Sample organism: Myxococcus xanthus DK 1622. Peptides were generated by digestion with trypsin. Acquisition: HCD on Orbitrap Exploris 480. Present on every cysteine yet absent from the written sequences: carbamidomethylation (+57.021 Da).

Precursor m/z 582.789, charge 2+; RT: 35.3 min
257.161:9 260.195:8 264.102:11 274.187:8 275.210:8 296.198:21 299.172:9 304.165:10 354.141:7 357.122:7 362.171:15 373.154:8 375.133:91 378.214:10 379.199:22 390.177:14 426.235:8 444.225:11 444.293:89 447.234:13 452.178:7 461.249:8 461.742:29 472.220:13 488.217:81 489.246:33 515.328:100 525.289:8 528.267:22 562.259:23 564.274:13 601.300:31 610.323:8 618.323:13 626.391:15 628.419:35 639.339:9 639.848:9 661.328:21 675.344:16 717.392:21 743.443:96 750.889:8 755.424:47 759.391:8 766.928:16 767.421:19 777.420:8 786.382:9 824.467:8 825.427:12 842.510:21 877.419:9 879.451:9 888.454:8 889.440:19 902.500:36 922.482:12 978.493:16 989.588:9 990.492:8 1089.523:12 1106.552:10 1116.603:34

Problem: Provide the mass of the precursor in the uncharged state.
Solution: Taking the proton mass 1.00728 off the m/z and then multiplying by 2 gives 1163.563 Da.

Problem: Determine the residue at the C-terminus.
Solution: G (glycine).

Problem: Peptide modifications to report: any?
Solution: None.

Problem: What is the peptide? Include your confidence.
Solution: {"DMQLIGQFGVG": "almost certain"}

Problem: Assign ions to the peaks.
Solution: b3 = 375.133 | b4 = 488.217 | b5 = 601.300 | y4 = 379.199 | int GQFG = 390.177 | y6 = 564.274 | b10 = 1089.523 | int FGV = 304.165 | b7 = 786.382 | int IGQ = 299.172 | b3-H2O = 357.122

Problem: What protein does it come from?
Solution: Chaperone protein HtpG (htpG, Q1CZI7), residues 122 to 132.

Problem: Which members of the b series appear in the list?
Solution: b3, b4, b5, b7 and b10.

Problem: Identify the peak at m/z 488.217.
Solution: The peak at m/z 488.217 belongs to b4, i.e. the first 4 residues (DMQL), charge 1+.